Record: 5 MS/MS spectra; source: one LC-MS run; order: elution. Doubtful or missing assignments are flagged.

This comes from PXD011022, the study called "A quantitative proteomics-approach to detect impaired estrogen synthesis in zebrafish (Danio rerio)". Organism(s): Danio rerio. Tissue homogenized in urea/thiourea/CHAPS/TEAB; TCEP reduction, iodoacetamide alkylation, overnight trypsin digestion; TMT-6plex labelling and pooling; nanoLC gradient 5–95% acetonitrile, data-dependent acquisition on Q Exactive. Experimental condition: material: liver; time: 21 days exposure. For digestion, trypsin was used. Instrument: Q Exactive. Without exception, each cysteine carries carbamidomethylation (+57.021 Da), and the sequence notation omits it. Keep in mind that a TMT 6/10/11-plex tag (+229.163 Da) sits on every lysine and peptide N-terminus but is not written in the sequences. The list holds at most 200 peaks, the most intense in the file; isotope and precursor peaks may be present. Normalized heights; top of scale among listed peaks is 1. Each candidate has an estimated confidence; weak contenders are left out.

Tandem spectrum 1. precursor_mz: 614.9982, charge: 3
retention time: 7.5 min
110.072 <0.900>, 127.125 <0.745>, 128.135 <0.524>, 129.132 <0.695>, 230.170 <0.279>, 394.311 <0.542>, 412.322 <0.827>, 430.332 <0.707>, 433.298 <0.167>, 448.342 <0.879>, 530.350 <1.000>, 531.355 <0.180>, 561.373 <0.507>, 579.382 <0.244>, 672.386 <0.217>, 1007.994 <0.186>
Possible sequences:
#1 GQTVGMGTTHNPGK (low)
Ion assignments: 433.298 (y2+); 530.350 (y3+); 672.386 (b5+); 110.072 (immonium H); 230.170 (whole tag); 127.125 (tag reporter); 128.135 (tag reporter); 129.132 (tag reporter); 531.355 (y3+ isotope)

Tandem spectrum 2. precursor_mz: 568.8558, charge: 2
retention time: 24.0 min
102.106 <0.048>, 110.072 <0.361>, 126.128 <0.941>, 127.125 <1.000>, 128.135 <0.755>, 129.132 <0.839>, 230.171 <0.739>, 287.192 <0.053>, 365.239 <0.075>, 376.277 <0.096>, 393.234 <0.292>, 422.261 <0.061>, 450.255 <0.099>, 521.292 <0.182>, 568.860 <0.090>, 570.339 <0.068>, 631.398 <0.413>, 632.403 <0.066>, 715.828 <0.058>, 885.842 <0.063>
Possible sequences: unidentified

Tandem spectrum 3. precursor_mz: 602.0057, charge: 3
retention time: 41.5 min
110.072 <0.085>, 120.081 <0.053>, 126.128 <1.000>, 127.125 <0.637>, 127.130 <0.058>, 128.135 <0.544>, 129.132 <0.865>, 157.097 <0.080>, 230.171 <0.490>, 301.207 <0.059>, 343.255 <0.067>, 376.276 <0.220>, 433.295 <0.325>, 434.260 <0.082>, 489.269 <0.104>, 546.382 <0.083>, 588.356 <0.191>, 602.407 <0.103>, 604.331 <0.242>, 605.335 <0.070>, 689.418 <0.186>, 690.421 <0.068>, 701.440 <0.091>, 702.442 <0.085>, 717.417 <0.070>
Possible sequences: no peptide assigned

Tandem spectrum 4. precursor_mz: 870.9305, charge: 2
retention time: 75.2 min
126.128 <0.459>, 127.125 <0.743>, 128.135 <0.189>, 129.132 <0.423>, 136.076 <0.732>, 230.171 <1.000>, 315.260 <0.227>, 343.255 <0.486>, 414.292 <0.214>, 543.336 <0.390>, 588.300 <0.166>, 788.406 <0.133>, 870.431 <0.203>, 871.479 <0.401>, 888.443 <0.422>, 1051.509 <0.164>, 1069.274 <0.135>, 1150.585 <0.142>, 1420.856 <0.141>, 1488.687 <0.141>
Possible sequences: unknown

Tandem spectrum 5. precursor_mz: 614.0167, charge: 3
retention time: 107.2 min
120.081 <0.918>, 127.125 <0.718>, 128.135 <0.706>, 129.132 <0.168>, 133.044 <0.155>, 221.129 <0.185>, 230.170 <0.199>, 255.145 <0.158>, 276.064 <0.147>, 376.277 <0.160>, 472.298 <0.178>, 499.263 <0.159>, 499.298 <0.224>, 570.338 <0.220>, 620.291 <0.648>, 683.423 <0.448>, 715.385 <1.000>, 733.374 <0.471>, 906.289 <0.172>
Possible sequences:
#1 ELQDIESILALNPR (fairly high)
Modifications: only the fixed ones | Bond coverage: 5 of 13 | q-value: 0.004
Ion assignments: 499.298 (y4+); 570.338 (y5+); 683.423 (y6+); 472.298 (b2+); 715.385 (b4+); 255.145 (y2-NH3+); 230.170 (whole tag); 127.125 (tag reporter); 128.135 (tag reporter); 129.132 (tag reporter)